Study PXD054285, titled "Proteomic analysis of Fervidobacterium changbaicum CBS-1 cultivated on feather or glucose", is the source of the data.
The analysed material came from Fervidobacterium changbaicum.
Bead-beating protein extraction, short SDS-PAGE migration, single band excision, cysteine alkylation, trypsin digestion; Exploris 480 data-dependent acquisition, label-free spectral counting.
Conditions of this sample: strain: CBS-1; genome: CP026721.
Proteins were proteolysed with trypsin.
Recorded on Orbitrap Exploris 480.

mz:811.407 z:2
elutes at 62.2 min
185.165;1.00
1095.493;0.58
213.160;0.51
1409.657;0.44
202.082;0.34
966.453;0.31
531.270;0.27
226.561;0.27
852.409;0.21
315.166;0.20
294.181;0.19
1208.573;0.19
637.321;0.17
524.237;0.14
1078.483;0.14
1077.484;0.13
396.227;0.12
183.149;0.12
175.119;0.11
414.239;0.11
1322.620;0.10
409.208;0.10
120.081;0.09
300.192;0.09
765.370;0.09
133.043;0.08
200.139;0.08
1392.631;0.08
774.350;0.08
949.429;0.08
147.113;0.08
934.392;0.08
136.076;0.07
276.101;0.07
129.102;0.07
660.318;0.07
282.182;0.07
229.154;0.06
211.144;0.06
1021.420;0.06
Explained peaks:
imm F: 120.081
y1-H2O: 129.102
y1: 147.113
a2: 185.165
int SN: 202.082
b2: 213.160
b3-H2O: 282.182
y2: 294.181
b3: 300.192
int ISN: 315.166
b4-H2O: 396.227
y3: 409.208
b4: 414.239
y4: 524.237
y5: 637.321
y6: 765.370
y7: 852.409
y8-NH3: 949.429
y8: 966.453
y9-H2O: 1077.484
y9-H2O isotope: 1078.483
y9: 1095.493
y10: 1208.573
y11: 1322.620
y12-NH3: 1392.631
y12: 1409.657
Best candidate: VISNIENSQLDDFK
Est. probability: 99%
Calculated monoisotopic mass: 1620.7995 Da; Intensity explained: 79%; Cleavages seen: 12 of 13; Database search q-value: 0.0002; Protein's organism: Fervidobacterium changbaicum; Observed mass: 1620.799 Da; Order not fixed by the main ion series: V1-I2